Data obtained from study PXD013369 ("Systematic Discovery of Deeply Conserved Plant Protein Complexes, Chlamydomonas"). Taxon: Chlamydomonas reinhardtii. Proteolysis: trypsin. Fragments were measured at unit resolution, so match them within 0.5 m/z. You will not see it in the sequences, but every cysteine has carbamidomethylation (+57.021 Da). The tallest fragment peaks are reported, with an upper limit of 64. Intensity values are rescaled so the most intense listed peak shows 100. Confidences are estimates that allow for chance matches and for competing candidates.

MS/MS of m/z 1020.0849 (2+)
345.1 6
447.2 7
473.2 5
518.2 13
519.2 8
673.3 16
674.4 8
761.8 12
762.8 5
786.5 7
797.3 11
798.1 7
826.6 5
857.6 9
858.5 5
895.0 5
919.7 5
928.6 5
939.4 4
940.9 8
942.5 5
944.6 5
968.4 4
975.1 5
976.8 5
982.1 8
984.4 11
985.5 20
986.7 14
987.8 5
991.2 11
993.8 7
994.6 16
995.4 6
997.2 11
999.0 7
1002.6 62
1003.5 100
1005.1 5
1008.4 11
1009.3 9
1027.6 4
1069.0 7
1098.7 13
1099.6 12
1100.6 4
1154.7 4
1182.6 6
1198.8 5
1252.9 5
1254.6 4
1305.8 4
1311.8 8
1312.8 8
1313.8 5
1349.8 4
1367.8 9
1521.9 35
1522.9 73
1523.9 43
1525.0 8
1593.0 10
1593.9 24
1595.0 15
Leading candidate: SPYVAPLNVLQALSLQGLR - almost certain
Mods: none
Precursor error: -1.1 ppm
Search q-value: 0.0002
Neutral mass: 2038.155 Da
Annotation:
* 345.1 = y3
* 473.2 = y4
* 673.3 = y6
* 786.5 = y7
* 857.6 = y8
* 985.5 = y9
* 1098.7 = y10
* 1311.8 = y12
* 1521.9 = y14
* 761.8 = y14 2+
* 1593.0 = y15
* 797.3 = y15 2+
* 976.8 = y18 2+
* 447.2 = b4
* 518.2 = b5
* 1182.6 = b11
* 1349.8 = b13-NH3
* 1154.7 = a11
* 674.4 = y6 isotope
* 858.5 = y8 isotope
* 986.7 = y9 isotope